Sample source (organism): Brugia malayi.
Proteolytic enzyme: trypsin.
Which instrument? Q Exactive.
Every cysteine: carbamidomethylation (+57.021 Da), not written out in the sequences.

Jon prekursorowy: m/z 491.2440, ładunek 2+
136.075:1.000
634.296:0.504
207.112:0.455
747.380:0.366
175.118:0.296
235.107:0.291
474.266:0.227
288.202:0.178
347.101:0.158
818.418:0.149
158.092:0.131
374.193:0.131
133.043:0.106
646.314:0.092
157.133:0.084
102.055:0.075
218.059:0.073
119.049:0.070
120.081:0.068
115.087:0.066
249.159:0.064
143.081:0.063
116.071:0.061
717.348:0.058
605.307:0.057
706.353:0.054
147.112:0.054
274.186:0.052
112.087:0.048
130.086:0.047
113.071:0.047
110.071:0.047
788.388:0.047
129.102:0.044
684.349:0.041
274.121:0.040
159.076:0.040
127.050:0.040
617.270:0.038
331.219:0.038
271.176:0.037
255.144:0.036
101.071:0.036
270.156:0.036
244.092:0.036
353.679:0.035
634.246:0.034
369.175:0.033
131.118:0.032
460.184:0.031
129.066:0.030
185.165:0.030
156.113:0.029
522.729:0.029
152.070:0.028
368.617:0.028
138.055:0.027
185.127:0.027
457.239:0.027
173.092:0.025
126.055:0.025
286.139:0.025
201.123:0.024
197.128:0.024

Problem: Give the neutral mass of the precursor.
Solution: Result 980.473 Da; calc: (m/z − 1.00728) × 2.

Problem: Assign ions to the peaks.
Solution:
* 136.075 = Imm-Y
* 634.296 = y5
* 207.112 = a2
* 747.380 = y6
* 175.118 = y1
* 235.107 = b2
* 474.266 = y4
* 288.202 = y2
* 347.101 = internal-CGE
* 818.418 = y7
* 158.092 = y1-NH3
* 374.193 = y6(2+)
* 133.043 = Imm-C(cam)
* 157.133 = internal-AI-CO
* 102.055 = Imm-E
* 218.059 = internal-CG
* 112.087 = Imm-R-NH3
* 274.121 = internal-IC
* 617.270 = y5-NH3
* 271.176 = y2-NH3
* 460.184 = internal-ICGE
* 185.127 = internal-AI
* 457.239 = y4-NH3

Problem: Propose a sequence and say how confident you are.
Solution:
1. YAICGEIR (prob. 0.99)

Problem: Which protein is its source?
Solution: 40S ribosomal protein S21 (Bma-rps-21, A0A1I9G276), residues 54 to 61.

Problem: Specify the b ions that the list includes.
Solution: b2.